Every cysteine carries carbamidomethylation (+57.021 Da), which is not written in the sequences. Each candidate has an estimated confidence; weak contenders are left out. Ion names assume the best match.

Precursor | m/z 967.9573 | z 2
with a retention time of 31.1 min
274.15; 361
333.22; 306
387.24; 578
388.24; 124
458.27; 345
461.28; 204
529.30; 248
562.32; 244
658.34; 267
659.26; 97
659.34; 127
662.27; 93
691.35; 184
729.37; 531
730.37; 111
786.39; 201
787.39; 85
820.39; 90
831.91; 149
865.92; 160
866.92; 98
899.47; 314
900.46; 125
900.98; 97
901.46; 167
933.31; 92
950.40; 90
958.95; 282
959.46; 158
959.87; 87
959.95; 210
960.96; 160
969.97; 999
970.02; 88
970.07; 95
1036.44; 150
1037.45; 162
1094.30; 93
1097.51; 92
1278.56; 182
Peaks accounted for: 333.22 [y2+ +KW] | 461.28 [y3+ +Q] | 562.32 [y4+ +T] | 691.35 [y5+ +E] | 820.39 [y6+ +E] | 1036.44 [y8+ +SE] | 274.15 [b2+ +CL] | 387.24 [b3+ +I] | 458.27 [b4+ +A] | 529.30 [b5+ +A] | 658.34 [b6+ +E] | 729.37 [b7+ +A] | 786.39 [b8+ +G] | 899.47 [b9+ +L] | 865.92 [b16++] | 1097.51 [b11-H2O+] | 958.95 [parent-H2O++] | 388.24 [b3+ isotope] | 659.26 [b6+ isotope] | 730.37 [b7+ isotope] | 787.39 [b8+ isotope] | 900.46 [b9+ isotope]
Match: CLIAAEAGLSEEETQKW - confident
Formula: C83H131N21O30S; Theoretical neutral mass: 1933.9091 Da; Precursor mass error: -4.7 ppm; Matched intensity: 62%; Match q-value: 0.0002; Protein match: Homeodomain-only protein (HOPX, Q9BPY8); Residues: 34-50; Neutral mass: 1933.900 Da; Order taken from the database: C1-L2, S10-E11

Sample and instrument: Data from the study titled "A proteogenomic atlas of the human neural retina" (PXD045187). Organism(s): Homo sapiens. Recorded for this sample: material: neural retina; clinical group: healthy (no visual impairment). Digestion of the proteins employed chymotrypsin. Instrument: timsTOF Pro 2. Fragment m/z values are accurate only to about 0.5.